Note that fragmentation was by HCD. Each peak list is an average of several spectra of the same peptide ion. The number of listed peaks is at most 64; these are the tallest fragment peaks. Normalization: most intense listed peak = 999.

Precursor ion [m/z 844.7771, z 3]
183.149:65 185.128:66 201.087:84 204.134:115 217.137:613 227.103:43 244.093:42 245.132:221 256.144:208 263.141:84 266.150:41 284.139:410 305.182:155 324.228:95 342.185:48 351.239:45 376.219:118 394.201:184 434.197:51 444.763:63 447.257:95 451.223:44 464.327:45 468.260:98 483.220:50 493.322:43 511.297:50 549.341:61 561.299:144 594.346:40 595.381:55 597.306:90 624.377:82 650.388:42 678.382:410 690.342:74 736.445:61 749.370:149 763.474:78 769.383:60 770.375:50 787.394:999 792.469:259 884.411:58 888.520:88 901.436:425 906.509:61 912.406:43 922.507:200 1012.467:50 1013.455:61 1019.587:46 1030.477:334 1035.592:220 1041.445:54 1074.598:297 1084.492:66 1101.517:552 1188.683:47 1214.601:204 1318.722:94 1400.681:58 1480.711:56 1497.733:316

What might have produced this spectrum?
#1 MIPAPLLGEIPWLAENPENAATGK: confident, 99%

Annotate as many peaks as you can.
m/z 204.13: y2
m/z 305.18: y3
m/z 376.22: y4
m/z 447.26: y5
m/z 561.30: y6
m/z 690.34: y7
m/z 787.39: y8
m/z 394.20: y8 2+
m/z 901.44: y9
m/z 451.22: y9 2+
m/z 1030.48: y10
m/z 1101.52: y11
m/z 1214.60: y12
m/z 1400.68: y13
m/z 1497.73: y14
m/z 749.37: y14 2+
m/z 245.13: b2
m/z 342.19: b3
m/z 736.45: b7
m/z 922.51: b9
m/z 1035.59: b10
m/z 1318.72: b12
m/z 769.38: y8-H2O
m/z 770.38: y8-NH3
m/z 884.41: y9-NH3
m/z 1012.47: y10-H2O
m/z 1013.46: y10-NH3
m/z 1084.49: y11-NH3
m/z 1480.71: y14-NH3
m/z 217.14: a2
m/z 185.13: internal LA
m/z 201.09: internal AE
m/z 227.10: internal PE
m/z 244.09: internal EN
m/z 256.14: internal PW-CO
m/z 266.15: internal PAP
m/z 284.14: internal PW
m/z 324.23: internal PLL
m/z 468.26: internal PWLA
m/z 483.22: internal PENAA
m/z 549.34: internal PAPLLG
m/z 597.31: internal PWLAE

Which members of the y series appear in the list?
y2, y3, y4, y5, y6, y7, y8, y9, y10, y11, y12, y13 and y14.

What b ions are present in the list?
b2, b3, b7, b9, b10 and b12.

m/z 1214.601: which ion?
m/z 1214.601 is due to y12, that is, the last 12 residues (LAENPENAATGK), charge 1+.

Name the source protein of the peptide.
ATP-dependent dethiobiotin synthetase BioD 1 (bioD1, P13000), residues 195 to 218.